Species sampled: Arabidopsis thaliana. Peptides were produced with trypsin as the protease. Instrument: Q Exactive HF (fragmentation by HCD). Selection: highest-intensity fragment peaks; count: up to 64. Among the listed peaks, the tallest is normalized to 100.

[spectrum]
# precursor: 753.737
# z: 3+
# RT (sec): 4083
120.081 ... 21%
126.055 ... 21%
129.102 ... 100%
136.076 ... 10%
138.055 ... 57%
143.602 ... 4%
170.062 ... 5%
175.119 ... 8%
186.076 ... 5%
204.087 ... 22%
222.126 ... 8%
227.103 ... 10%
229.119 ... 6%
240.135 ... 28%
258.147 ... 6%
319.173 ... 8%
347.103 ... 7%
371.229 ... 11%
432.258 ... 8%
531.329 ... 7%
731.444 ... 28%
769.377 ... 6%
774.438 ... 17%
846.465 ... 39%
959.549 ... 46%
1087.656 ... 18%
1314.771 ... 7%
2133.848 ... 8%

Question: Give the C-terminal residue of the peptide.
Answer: R (arginine).

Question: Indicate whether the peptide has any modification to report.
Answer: Yes. Modification list: carbamidomethylation on C4.

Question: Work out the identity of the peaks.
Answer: 175.119 is y1, 229.119 is internal VE, 240.135 is b2-18, 258.147 is b2, 319.173 is y3, 347.103 is internal C[+57.0215]DA, 371.229 is b3, 432.258 is y4, 531.329 is y5, 731.444 is y7, 846.465 is y8, 959.549 is y9, 1087.656 is y10, 1314.771 is y12

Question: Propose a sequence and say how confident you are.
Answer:
  EKLC[+57.0215]DAVENLKLDSIVLGSR (99%)

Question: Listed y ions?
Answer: y1, y3, y4, y5, y7, y8, y9, y10 and y12.